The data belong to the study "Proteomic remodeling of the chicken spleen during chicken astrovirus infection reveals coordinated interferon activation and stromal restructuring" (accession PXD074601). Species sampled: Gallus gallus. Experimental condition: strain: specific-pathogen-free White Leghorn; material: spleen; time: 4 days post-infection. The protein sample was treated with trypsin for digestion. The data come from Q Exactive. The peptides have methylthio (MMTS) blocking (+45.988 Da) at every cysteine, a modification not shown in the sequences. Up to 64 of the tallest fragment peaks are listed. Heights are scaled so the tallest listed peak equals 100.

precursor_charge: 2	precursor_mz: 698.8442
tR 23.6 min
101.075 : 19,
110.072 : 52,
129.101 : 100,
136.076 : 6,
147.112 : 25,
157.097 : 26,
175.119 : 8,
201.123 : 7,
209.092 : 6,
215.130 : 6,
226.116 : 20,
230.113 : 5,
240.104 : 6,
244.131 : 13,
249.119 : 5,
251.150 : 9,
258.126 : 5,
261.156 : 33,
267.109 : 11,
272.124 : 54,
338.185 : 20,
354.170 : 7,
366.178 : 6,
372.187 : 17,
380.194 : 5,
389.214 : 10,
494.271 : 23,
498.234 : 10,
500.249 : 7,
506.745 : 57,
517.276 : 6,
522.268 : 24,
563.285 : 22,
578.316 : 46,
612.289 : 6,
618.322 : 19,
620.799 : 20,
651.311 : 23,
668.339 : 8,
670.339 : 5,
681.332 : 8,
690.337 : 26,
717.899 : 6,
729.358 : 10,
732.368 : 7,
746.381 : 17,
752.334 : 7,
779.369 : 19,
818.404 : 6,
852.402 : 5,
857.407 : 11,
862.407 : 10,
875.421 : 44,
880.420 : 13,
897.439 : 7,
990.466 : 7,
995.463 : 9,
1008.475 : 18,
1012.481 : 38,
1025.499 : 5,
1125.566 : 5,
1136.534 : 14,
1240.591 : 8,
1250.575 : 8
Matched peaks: 147.11 is y1+ +K | 261.16 is y2+ +N | 389.21 is y3+ +Q | 517.28 is y4+ +Q | 618.32 is y5+ +T | 746.38 is y6+ +Q | 875.42 is y7+ +E | 1012.48 is y8+ +H | 506.75 is y8++ | 1125.57 is y9+ +L | 563.29 is y9++ | 1240.59 is y10+ +D | 620.80 is y10++ | 670.34 is y11++ +V | 157.10 is b2+ +GV | 272.12 is b3+ +D | 522.27 is b5+ +LH | 651.31 is b6+ +E | 779.37 is b7+ +Q | 880.42 is b8+ +T | 1008.48 is b9+ +Q | 1136.53 is b10+ +Q | 1250.58 is b11+ +N | 372.19 is y3-NH3+ | 500.25 is y4-NH3+ | 729.36 is y6-NH3+ | 857.41 is y7-H2O+ | 995.46 is y8-NH3+ | 498.23 is y8-NH3++ | 612.29 is y10-NH3++ | 862.41 is b8-H2O+ | 990.47 is b9-H2O+ | 129.10 is a2+ | 244.13 is a3+ | 494.27 is a5+ | 690.34 is p-NH3++ | 230.11 is int(QT) | 251.15 is int(LH) | 267.11 is int(HE) | 366.18 is int(DLH) | 380.19 is int(LHE) | 110.07 is H immonium
Possible sequences: {"GVDLHEQTQQNK": "near certain, 99%"}
Modified residues: none; Elemental formula: C57H93N19O22; Matched intensity: 80%; Protein match: Ras-related protein Rab-5B (RAB5B, Q5ZHW4); Residues: 198-209; Species: Gallus gallus; Order taken from the database: none